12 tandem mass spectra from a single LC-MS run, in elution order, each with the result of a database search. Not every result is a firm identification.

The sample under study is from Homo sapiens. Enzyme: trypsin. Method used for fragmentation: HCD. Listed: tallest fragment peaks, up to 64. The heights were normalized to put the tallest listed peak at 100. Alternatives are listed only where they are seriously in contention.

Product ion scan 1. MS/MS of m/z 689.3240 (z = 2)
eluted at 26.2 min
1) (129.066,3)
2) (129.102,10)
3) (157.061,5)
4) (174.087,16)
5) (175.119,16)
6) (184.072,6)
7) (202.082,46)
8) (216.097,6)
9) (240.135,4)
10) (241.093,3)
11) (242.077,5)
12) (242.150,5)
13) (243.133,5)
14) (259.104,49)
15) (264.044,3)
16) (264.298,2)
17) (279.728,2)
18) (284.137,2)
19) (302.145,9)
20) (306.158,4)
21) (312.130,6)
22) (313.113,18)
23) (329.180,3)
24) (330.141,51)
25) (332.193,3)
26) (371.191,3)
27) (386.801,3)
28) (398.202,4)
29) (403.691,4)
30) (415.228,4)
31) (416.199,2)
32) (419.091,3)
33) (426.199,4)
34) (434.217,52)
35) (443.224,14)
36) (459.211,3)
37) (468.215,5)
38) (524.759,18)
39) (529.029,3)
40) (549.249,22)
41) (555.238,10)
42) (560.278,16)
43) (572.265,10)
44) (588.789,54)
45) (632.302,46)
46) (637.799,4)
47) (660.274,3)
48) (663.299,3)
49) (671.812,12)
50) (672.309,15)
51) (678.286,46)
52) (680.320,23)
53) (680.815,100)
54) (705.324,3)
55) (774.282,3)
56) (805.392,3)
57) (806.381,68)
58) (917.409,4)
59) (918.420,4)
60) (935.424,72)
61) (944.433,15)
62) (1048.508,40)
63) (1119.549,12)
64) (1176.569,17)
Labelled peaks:
  129.066 int. GA
  174.087 a2
  175.119 y1
  184.072 b2-H2O
  202.082 b2
  216.097 int. SGA
  241.093 b3-H2O
  242.077 b3-NH3
  242.150 int. GAL
  243.133 int. LE
  259.104 b3
  302.145 a4
  306.158 y2
  312.130 b4-H2O
  313.113 b4-NH3
  329.180 int. SGAL
  330.141 b4
  371.191 int. GALE
  403.691 y6++
  415.228 a5
  426.199 b5-NH3
  434.217 y3
  443.224 b5
  459.211 y7-H2O++
  468.215 y7++
  524.759 y8++
  549.249 y4
  555.238 b6-NH3
  560.278 y9++
  572.265 b6
  588.789 y10++
  632.302 y11++
  660.274 y5-H2O
  678.286 y5
  680.320 parent-H2O++
  680.815 parent-NH3++
  806.381 y6
  917.409 y7-H2O
  918.420 y7-H2O isotope
  935.424 y7
  944.433 b9
  1048.508 y8
  1119.549 y9
  1176.569 y10
Peptide: NSGALEKEN[+0.9840]QMR
How sure: secure, 99%
Theoretical neutral mass: 1376.6354 Da
Source protein: Heme oxygenase 2 (HMOX2, P30519)

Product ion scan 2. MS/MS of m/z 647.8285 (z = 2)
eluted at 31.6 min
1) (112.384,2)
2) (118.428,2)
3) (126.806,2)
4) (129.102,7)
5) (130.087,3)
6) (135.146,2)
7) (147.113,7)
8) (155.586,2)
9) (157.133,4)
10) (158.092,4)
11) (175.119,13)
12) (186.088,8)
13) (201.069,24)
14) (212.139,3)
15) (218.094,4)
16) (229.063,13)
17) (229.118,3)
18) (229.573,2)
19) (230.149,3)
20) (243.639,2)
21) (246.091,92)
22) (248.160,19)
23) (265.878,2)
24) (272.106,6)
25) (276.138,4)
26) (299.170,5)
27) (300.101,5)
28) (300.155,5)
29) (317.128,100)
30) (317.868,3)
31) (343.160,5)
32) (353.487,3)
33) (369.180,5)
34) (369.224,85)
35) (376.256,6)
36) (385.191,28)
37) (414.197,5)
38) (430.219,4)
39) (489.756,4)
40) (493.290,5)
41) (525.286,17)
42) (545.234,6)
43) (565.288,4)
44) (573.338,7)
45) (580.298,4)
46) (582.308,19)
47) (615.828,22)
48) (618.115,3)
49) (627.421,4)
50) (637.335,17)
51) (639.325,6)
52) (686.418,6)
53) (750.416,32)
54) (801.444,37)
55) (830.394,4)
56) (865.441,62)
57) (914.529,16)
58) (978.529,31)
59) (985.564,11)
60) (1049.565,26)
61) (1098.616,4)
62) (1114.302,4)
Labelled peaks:
  129.102 y1-H2O
  130.087 y1-NH3
  147.113 y1
  158.092 int. NA-CO
  186.088 int. NA
  218.094 a2
  229.063 b2-NH3
  229.118 int. LD
  230.149 y2-H2O
  246.091 b2
  248.160 y2
  276.138 int. M[+15.9949]K
  299.170 int. NAL
  300.101 b3-NH3
  300.155 int. ALD
  317.128 b3
  343.160 int. DLN
  376.256 y3
  414.197 int. NALD
  493.290 y9-CH4SO++
  525.286 y9++
  545.234 b5
  573.338 y5-CH4SO
  582.308 y10++
  615.828 parent-CH4SO++
  637.335 y5
  686.418 y6-CH4SO
  750.416 y6
  801.444 y7-CH4SO
  865.441 y7
  914.529 y8-CH4SO
  978.529 y8
  985.564 y9-CH4SO
  1049.565 y9
Peptide: MNALDLNM[+15.9949]KTK
How sure: secure, 99%
Theoretical neutral mass: 1293.6421 Da
Source protein: Heme oxygenase 2 (HMOX2, P30519)

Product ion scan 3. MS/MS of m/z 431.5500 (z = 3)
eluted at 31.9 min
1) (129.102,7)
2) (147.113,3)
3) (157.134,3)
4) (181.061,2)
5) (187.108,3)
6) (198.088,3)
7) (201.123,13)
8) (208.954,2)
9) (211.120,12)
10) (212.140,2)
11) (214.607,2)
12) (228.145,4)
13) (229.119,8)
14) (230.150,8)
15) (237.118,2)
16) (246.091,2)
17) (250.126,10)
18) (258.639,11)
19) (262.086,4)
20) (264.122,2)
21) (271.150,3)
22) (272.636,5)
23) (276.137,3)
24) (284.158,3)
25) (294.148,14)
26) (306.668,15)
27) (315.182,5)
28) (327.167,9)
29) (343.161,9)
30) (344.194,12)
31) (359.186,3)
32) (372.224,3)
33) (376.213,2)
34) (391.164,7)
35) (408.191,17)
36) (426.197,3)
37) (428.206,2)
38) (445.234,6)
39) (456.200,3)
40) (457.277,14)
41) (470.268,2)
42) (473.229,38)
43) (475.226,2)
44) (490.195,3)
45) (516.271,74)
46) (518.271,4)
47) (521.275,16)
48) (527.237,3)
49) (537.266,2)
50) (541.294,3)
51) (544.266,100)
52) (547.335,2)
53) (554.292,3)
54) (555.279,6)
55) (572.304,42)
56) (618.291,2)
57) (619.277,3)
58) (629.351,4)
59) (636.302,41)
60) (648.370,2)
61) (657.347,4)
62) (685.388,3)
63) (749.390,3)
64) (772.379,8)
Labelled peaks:
  129.102 y1-H2O
  147.113 y1
  201.123 int. LD-CO
  211.120 b2-NH3
  228.145 b2
  229.119 int. LD
  230.150 y2-CH4SO
  237.118 b4++
  246.091 int. MN
  262.086 int. NM[+15.9949]
  264.122 b5-NH3++
  272.636 b5++
  276.137 y2-H2O
  294.148 y2
  343.161 int. DLN
  344.194 y3-CH4SO
  359.186 b3
  391.164 y3-NH3
  408.191 y3
  445.234 a4
  456.200 b4-NH3
  457.277 y4-CH4SO
  473.229 b4
  490.195 int. DLNM[+15.9949]
  516.271 a5
  521.275 y4
  527.237 b5-NH3
  544.266 b5
  572.304 y5-CH4SO
  618.291 y5-H2O
  619.277 y5-NH3
  629.351 a6
  636.302 y5
  657.347 b6
  685.388 y6-CH4SO
  749.390 y6
  772.379 b7
Peptide: ARMNALDLNM[+15.9949]K
How sure: probable, 90%
Theoretical neutral mass: 1291.6377 Da
Source protein: Heme oxygenase 2 (HMOX2, P30519)

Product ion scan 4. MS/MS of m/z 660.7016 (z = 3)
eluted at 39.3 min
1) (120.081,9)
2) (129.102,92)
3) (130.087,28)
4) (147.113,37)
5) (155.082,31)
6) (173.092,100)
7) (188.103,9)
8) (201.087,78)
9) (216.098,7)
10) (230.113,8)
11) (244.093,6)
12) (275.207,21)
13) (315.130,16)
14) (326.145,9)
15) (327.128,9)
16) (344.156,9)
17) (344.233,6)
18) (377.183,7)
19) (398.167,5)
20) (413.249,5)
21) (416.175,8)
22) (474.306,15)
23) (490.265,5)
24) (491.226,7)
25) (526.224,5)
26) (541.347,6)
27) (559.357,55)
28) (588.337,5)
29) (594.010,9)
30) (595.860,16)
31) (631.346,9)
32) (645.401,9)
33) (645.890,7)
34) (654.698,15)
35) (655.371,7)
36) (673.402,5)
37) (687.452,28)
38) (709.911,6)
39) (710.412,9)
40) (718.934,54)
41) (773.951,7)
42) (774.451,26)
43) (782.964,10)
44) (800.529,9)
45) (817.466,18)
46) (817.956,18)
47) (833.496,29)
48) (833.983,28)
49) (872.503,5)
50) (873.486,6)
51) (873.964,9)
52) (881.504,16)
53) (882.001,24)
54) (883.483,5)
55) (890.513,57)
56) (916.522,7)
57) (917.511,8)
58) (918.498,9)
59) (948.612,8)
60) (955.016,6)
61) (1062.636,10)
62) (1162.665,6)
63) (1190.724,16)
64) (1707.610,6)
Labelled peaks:
  120.081 imm F
  129.102 y1-H2O
  130.087 y1-NH3
  147.113 y1
  173.092 a2
  188.103 int. NT-CO
  201.087 b2
  216.098 int. NT
  230.113 int. TQ
  244.093 int. EN
  275.207 y2
  315.130 b3
  326.145 int. NTQ-H2O
  344.156 int. NTQ
  344.233 y6++
  377.183 int. TQF
  398.167 b4-H2O
  413.249 int. LKGN
  416.175 b4
  474.306 y8++
  490.265 int. FVKD
  491.226 int. NTQF
  526.224 b5-H2O
  559.357 y5
  594.010 y15+++
  595.860 y10++
  645.401 y11++
  654.698 parent-H2O+++
  687.452 y6
  710.412 y12-NH3++
  718.934 y12++
  773.951 y13-H2O++
  774.451 y13-NH3++
  782.964 y13++
  800.529 y7
  833.496 y14++
  881.504 y15-H2O++
  882.001 y15-NH3++
  890.513 y15++
  917.511 b16++
  955.016 y16++
  1062.636 y9
  1190.724 y10
Peptide: AENTQFVKDFLKGNIKK
How sure: secure, 99%
Theoretical neutral mass: 1979.0840 Da
Source protein: Heme oxygenase 2 (HMOX2, P30519)

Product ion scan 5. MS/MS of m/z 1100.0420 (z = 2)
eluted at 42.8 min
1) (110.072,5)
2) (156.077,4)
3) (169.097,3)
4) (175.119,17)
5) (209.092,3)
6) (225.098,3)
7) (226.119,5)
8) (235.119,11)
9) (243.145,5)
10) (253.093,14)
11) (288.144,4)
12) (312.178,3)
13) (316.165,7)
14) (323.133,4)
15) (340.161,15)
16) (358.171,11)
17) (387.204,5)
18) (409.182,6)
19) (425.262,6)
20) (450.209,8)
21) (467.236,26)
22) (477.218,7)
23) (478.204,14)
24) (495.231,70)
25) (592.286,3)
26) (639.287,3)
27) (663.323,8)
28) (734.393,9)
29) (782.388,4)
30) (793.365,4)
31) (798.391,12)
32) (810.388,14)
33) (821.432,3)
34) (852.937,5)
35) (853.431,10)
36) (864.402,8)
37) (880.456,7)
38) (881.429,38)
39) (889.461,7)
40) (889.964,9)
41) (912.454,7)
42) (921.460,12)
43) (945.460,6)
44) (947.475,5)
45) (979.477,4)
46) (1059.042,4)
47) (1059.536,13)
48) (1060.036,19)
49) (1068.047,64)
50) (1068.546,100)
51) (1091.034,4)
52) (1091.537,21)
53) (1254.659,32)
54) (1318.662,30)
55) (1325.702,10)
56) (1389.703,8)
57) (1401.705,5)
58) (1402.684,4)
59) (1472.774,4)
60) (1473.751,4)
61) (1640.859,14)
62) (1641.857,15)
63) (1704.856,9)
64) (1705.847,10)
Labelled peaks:
  110.072 imm H
  169.097 int. PA
  175.119 y1
  225.098 int. DH-CO
  226.119 b2-NH3
  235.119 int. HP
  243.145 b2
  253.093 int. DH
  312.178 y2
  316.165 int. PAF
  340.161 b3-H2O
  358.171 b3
  387.204 int. PAFA
  425.262 y3
  467.236 a4
  477.218 b4-H2O
  478.204 b4-NH3
  495.231 b4
  592.286 b5
  663.323 b6
  734.393 y6-CH4SO
  793.365 b7-NH3
  798.391 y6
  810.388 b7
  852.937 y14++
  853.431 a8
  864.402 b8-NH3
  881.429 b8
  889.461 y15-CH4SO++
  889.964 y15-CH4SO++ isotope
  912.454 y15-H2O++
  921.460 y15++
  945.460 y7
  1068.047 parent-CH4SO++
  1068.546 parent-CH4SO++ isotope
  1091.034 parent-H2O++
  1091.537 parent-NH3++
  1254.659 y10-CH4SO
  1318.662 y10
  1325.702 y11-CH4SO
  1389.703 y11
  1401.705 b12
  1472.774 y12-CH4SO
  1640.859 y14-CH4SO
  1641.857 y14-CH4SO isotope
  1704.856 y14
  1705.847 y14 isotope
Peptide: NKDHPAFAPLYFPM[+15.9949]ELHR
How sure: secure, 99%
Theoretical neutral mass: 2198.0731 Da
Source protein: Heme oxygenase 2 (HMOX2, P30519)

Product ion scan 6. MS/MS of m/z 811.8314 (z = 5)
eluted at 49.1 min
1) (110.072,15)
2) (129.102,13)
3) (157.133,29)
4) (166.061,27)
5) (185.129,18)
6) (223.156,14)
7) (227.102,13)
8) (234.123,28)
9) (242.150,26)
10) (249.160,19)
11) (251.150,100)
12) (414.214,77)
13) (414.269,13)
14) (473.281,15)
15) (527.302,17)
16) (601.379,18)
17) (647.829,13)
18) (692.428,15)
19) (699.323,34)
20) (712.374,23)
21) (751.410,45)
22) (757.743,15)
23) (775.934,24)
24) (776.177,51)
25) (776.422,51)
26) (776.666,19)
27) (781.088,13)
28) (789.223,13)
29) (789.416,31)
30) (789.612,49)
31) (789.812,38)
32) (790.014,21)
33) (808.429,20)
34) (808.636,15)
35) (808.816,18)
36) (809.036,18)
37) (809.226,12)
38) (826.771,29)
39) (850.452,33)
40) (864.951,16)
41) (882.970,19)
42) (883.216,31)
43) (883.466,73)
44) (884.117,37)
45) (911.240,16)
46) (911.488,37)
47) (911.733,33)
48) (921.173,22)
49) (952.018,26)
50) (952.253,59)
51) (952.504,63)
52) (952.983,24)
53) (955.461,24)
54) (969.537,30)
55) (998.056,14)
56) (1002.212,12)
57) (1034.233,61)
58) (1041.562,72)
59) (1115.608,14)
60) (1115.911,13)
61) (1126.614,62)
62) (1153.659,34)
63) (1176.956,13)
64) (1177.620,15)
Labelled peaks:
  110.072 imm H
  223.156 a2
  251.150 b2
  414.214 b3
  473.281 y4
  527.302 b4
  601.379 y5
  647.829 b11++
  692.428 y13++
  712.374 b6
  781.088 y21+++
  789.416 b14++
  808.429 parent-NH3^5
  808.636 parent-NH3^5 isotope
  826.771 y22+++
  850.452 y23+++
  883.466 y24+++
  921.173 y25+++
  955.461 b8
  1034.233 y28+++
  1126.614 y20-H2O++
  1176.956 y32+++
Peptide: IHYIGQNEPELLVAHAYTRYMGDLSGGQVLKKVAQR
How sure: probable, 90%
Theoretical neutral mass: 4054.1211 Da
Source protein: Heme oxygenase 2 (HMOX2, P30519)

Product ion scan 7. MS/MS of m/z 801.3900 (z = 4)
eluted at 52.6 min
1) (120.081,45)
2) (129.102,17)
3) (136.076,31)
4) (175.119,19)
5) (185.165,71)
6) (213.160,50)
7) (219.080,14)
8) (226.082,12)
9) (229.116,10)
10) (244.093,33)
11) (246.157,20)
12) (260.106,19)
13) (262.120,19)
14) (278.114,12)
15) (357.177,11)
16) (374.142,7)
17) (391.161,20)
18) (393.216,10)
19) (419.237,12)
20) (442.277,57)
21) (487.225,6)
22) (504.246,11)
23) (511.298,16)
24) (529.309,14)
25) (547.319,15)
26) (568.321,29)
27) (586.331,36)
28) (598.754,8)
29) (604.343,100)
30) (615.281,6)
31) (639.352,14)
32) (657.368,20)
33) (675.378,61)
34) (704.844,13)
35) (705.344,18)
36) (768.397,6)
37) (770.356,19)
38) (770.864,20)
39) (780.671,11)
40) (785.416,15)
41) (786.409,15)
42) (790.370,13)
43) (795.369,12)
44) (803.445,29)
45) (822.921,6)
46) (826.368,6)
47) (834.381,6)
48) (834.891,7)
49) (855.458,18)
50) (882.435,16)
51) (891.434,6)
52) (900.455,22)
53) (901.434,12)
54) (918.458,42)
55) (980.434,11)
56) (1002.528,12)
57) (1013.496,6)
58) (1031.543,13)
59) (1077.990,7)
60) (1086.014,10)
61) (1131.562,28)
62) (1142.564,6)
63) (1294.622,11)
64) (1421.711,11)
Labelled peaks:
  120.081 imm F
  136.076 imm Y
  175.119 y1
  185.165 a2
  213.160 b2
  226.082 int. NE-H2O
  244.093 int. NE
  246.157 y2
  260.106 int. MQ
  262.120 int. FN
  278.114 int. YN
  357.177 int. NEL
  391.161 int. FNE
  393.216 y8-H2O++
  442.277 y4-H2O
  504.246 int. IFNE
  529.309 y5-H2O
  547.319 y5
  586.331 y6-H2O
  604.343 y6
  657.368 y7-H2O
  675.378 y7
  704.844 b12++
  705.344 b12++ isotope
  770.356 b13++
  770.864 b13++ isotope
  785.416 y8-H2O
  786.409 y8-NH3
  803.445 y8
  822.921 y15-H2O++
  834.381 b14++
  855.458 b8
  882.435 b15-NH3++
  900.455 y9-H2O
  901.434 y9-NH3
  918.458 y9
  1002.528 b9
  1031.543 y10
  1086.014 b18++
  1131.562 b10
  1142.564 b19++
  1294.622 b11
  1421.711 y13
Peptide: IVEEANKAFEYNMQIFNELDQAGSTLAR selected as M+1
How sure: uncertain, 40%
Other possibilities: IVEEANKAFEYNMQ[+0.9840]IFNELDQAGSTLAR [outside chance, 25%]; IVEEANKAFEYNMQIFN[+0.9840]ELDQAGSTLAR [outside chance, 10%]; IVEEANKAFEYN[+0.9840]MQIFNELDQAGSTLAR [outside chance, 10%]
Source protein: Heme oxygenase 2 (HMOX2, P30519)

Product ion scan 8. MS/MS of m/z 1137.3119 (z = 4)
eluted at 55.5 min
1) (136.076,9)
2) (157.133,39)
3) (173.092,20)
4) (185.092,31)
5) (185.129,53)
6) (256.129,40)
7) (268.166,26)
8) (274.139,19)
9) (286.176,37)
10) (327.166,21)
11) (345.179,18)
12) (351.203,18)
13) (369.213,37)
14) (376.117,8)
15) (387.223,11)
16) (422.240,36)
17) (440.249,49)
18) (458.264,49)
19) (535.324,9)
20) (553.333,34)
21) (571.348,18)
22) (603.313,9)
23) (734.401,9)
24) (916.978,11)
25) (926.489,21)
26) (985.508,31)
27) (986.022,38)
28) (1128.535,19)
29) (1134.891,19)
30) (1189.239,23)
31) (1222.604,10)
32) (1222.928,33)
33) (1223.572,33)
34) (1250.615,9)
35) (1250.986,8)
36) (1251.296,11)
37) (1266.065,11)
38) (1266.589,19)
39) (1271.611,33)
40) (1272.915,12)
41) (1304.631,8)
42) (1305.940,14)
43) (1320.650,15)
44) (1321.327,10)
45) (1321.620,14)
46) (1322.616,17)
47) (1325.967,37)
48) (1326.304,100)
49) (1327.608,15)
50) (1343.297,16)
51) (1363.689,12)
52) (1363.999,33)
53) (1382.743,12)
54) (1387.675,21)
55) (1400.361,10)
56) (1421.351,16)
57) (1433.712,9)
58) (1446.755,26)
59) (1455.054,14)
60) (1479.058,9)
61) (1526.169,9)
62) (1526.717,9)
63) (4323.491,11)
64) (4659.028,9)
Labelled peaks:
  136.076 imm Y
  157.133 a2
  185.129 b2
  256.129 int. ATT-H2O
  268.166 b3-H2O
  274.139 int. ATT
  286.176 b3
  345.179 int. ATTA
  369.213 b4-H2O
  387.223 b4
  440.249 b5-H2O
  458.264 b5
  553.333 b6-H2O
  571.348 b6
  916.978 y15++
  926.489 y7
  985.508 y16++
  1271.611 y31+++
  1325.967 y32+++
  1326.304 y32+++ isotope
  1446.755 y11
Peptide: LATTALYFTYSALEEEMERNKDHPAFAPLYFPM[+15.9949]ELHRK
How sure: probable, 90%
Theoretical neutral mass: 4545.2137 Da
Source protein: Heme oxygenase 2 (HMOX2, P30519)

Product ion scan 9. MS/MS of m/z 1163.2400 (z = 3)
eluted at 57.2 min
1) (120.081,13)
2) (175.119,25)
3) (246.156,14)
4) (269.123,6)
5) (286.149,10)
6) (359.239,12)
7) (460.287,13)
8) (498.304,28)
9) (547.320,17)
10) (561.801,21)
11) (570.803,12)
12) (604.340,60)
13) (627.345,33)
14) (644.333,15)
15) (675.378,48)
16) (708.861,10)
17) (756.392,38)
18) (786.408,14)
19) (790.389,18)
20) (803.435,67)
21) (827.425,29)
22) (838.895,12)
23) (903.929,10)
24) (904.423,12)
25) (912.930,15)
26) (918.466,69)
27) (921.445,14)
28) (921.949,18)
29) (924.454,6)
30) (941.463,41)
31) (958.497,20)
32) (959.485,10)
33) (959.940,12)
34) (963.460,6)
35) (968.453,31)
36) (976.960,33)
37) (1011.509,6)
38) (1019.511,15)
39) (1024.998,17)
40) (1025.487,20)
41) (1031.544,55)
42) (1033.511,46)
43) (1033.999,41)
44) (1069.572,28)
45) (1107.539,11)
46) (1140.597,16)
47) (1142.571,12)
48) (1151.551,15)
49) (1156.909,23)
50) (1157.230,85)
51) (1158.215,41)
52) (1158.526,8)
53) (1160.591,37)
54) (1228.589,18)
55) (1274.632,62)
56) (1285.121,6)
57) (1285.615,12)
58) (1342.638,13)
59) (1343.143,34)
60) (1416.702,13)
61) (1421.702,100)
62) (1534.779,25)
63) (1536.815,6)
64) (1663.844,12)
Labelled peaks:
  120.081 imm F
  175.119 y1
  246.156 y2
  269.123 b2-NH3
  286.149 b2
  359.239 y3
  460.287 y4
  498.304 b4
  547.320 y5
  561.801 b10-H2O++
  570.803 b10++
  604.340 y6
  627.345 b5
  644.333 b11++
  675.378 y7
  708.861 b12++
  756.392 b6
  786.408 y8-NH3
  790.389 b13++
  803.435 y8
  827.425 b7
  838.895 b14-NH3++
  903.929 b15-H2O++
  904.423 b15-NH3++
  912.930 b15++
  918.466 y9
  941.463 b8
  968.453 b16-NH3++
  976.960 b16++
  1024.998 b17-NH3++
  1031.544 y10
  1033.511 b17++
  1069.572 b9
  1140.597 b10
  1142.571 y11-H2O
  1156.909 parent-H2O+++
  1157.230 parent-NH3+++
  1160.591 y11
  1228.589 b20++
  1274.632 y12
  1285.121 b21++
  1285.615 b21++ isotope
  1342.638 b22++
  1343.143 b22++ isotope
  1416.702 b12
  1421.702 y13
  1534.779 y14
Peptide: ERIVEEANKAFEYNMQIFNELDQAGSTLAR selected as M+1
How sure: probable, 90%
Theoretical neutral mass: 3485.6885 Da
Source protein: Heme oxygenase 2 (HMOX2, P30519)

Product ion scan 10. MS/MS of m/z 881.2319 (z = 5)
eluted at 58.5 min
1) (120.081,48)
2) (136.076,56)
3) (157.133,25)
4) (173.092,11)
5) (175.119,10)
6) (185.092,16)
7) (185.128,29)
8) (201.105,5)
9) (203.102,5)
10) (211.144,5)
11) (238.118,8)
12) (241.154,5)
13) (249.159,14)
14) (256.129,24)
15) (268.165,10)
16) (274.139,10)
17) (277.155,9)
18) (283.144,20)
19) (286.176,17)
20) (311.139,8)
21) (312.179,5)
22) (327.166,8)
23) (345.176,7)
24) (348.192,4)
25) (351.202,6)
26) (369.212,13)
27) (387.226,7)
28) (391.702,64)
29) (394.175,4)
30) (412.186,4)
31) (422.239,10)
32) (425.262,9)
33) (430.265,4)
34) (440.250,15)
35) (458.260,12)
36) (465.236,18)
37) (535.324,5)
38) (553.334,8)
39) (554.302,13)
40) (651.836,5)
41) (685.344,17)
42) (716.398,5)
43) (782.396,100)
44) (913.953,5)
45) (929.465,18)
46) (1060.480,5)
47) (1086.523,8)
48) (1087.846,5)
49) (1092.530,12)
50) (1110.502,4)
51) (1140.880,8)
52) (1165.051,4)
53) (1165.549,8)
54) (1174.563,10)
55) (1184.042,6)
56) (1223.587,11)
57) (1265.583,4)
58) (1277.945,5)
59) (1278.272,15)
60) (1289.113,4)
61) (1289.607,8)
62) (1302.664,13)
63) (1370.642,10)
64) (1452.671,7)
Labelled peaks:
  120.081 imm F
  136.076 imm Y
  157.133 a2
  173.092 int. AT
  175.119 y1
  185.092 int. TT-H2O
  185.128 b2
  203.102 int. TT
  211.144 int. PL
  249.159 int. LY-CO
  256.129 int. ATT-H2O
  268.165 b3-H2O
  274.139 int. ATT
  277.155 int. LY
  283.144 int. YF-CO
  286.176 b3
  311.139 int. YF
  312.179 y2
  345.176 int. ATTA
  348.192 int. ALY
  369.212 b4-H2O
  387.226 b4
  391.702 y6++
  394.175 int. YFT-H2O
  412.186 int. YFT
  425.262 y3
  430.265 a5
  440.250 b5-H2O
  458.260 b5
  465.236 y7++
  553.334 b6-H2O
  554.302 y4
  651.836 y10++
  685.344 y5
  716.398 b7-H2O
  782.396 y6
  929.465 y7
  1086.523 y27+++
  1092.530 y8
  1140.880 y28+++
  1174.563 y29+++
  1223.587 y30+++
  1277.945 y31+++
  1278.272 y31+++ isotope
  1289.113 b22++
  1289.607 b22++ isotope
  1302.664 y10
Peptide: LATTALYFTYSALEEEMERNKDHPAFAPLYFPMELHR
How sure: secure, 99%
Theoretical neutral mass: 4401.1239 Da
Source protein: Heme oxygenase 2 (HMOX2, P30519)

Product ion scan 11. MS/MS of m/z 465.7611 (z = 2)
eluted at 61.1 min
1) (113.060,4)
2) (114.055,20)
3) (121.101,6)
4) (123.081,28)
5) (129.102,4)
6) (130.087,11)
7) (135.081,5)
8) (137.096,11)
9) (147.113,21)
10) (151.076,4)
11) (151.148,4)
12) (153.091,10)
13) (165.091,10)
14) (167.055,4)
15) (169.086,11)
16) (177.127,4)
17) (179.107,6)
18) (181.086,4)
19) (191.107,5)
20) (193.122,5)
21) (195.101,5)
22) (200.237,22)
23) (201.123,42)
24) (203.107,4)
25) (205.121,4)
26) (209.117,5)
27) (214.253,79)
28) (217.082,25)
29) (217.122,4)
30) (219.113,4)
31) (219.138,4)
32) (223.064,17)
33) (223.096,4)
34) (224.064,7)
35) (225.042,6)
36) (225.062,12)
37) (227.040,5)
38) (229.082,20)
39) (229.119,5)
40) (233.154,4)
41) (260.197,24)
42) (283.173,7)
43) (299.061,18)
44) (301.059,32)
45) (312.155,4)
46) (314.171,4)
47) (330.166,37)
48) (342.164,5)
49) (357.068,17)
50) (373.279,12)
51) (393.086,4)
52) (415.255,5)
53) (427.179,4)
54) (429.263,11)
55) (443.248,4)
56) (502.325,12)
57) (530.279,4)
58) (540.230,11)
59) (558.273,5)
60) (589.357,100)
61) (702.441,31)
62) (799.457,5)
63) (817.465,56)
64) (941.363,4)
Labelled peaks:
  114.055 b1
  129.102 y1-H2O
  130.087 y1-NH3
  147.113 y1
  229.082 b2
  260.197 y2
  312.155 int. LSE-H2O
  314.171 a3
  330.166 int. LSE
  342.164 b3
  373.279 y3
  443.248 int. LSEL
  502.325 y4
  540.230 b5-H2O
  589.357 y5
  702.441 y6
  799.457 y7-H2O
  817.465 y7
Peptide: [+42.0106]-ADLSELLK
How sure: secure, 99%
Theoretical neutral mass: 929.5070 Da

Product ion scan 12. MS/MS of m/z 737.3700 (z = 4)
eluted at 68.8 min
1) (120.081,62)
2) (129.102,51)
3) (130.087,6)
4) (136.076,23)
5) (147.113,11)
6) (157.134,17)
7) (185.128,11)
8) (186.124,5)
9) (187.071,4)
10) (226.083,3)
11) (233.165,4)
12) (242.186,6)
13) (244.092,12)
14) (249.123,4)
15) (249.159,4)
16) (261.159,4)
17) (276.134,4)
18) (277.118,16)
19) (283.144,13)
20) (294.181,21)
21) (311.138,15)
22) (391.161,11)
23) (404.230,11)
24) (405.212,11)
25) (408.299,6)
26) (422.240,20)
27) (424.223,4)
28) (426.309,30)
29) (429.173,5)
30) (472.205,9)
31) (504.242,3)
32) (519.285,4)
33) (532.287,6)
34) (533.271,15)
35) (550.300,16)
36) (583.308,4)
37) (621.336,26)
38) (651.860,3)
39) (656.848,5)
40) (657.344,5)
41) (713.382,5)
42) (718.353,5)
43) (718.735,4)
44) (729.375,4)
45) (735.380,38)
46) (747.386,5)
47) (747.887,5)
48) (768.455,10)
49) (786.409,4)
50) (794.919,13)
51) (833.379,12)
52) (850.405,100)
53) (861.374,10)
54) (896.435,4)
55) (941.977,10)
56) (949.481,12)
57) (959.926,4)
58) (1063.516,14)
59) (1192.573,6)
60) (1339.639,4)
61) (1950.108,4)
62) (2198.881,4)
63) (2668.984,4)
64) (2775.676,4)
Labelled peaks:
  120.081 imm F
  129.102 y1-H2O
  130.087 y1-NH3
  136.076 imm Y
  147.113 y1
  157.134 a2
  185.128 b2
  187.071 int. GE
  226.083 int. EN-H2O
  233.165 int. LF-CO
  242.186 int. LK
  244.092 int. EN
  249.123 int. FE-CO
  261.159 int. LF
  276.134 int. QF
  277.118 int. FE
  283.144 int. FY-CO
  294.181 y2
  311.138 int. FY
  391.161 int. FEN
  404.230 y3-H2O
  405.212 y3-NH3
  408.299 b4-H2O
  422.240 y3
  424.223 int. FYL
  426.309 b4
  429.173 int. DNAQ
  472.205 int. PSTGE
  519.285 b11-H2O++
  532.287 y4-H2O
  533.271 y4-NH3
  550.300 y4
  583.308 b12-H2O++
  621.336 y5
  656.848 b13-H2O++
  657.344 b13-NH3++
  718.353 y6-NH3
  735.380 y6
  747.386 b14++
  747.887 b14++ isotope
  768.455 b8
  794.919 b15-H2O++
  833.379 y7-NH3
  850.405 y7
  941.977 b17++
  949.481 y8
  1063.516 y9
  1192.573 y10
  1339.639 y11
Peptide: ALKLPSTGEGTQFYLFENVDNAQQFK selected as M+1
How sure: probable, 85%
Theoretical neutral mass: 2944.4607 Da
Source protein: Heme oxygenase 2 (HMOX2, P30519)